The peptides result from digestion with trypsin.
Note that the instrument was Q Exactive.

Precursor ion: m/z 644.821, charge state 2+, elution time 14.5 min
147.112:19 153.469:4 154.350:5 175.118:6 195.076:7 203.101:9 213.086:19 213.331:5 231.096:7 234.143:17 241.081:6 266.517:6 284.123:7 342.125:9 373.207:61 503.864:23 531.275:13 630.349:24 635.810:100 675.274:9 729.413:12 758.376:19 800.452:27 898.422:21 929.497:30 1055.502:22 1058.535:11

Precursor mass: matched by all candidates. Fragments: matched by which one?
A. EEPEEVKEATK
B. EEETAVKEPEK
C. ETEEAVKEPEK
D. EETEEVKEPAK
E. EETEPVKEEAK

C, that is, ETEEAVKEPEK. Matching b and y ions: 1 for A, 5 for B, 8 for C, 3 for D and 3 for E.

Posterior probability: 0.90
Annotation:
- y1, 147.112
- y3, 373.207
- y5, 630.349
- y6, 729.413
- y7, 800.452
- y8, 929.497
- y9, 1058.535
- b2, 231.096
- b2-H2O, 213.086
- b3-H2O, 342.125
- b8-H2O, 898.422
- a2, 203.101
- prec-H2O++, 635.810